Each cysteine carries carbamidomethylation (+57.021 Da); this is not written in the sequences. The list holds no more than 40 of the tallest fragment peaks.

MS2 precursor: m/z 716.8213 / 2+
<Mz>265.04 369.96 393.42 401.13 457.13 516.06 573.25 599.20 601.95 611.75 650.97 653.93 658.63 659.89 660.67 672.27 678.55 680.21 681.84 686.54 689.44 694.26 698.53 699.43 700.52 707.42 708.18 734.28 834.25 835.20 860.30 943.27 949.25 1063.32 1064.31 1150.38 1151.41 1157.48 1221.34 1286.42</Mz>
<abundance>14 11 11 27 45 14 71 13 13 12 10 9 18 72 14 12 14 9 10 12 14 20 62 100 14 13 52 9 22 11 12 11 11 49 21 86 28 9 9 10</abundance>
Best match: NPASNDTCPSLEK
Confidence in the match: almost certain
Runners-up: nothing close
Modifications: only the fixed ones
Elemental formula: C57H93N17O24S
Theoretical neutral mass: 1431.6300 Da
Precursor mass error: -1.4 ppm
Intensity explained: 46%
Annotated peaks: 573.25 -> y5, 834.25 -> y7, 949.25 -> y8, 1063.32 -> y9, 1150.38 -> y10, 1221.34 -> y11, 659.89 -> y12²⁺, 369.96 -> b4, 599.20 -> b6, 860.30 -> b8, 1157.48 -> b11, 1286.42 -> b12, 265.04 -> b3-H2O, 835.20 -> y7 M+1, 1064.31 -> y9 M+1, 1151.41 -> y10 M+1

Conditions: The digest was prepared with trypsin. Fragmentation by CID. Low-resolution MS/MS; allow 0.5 m/z on fragment masses.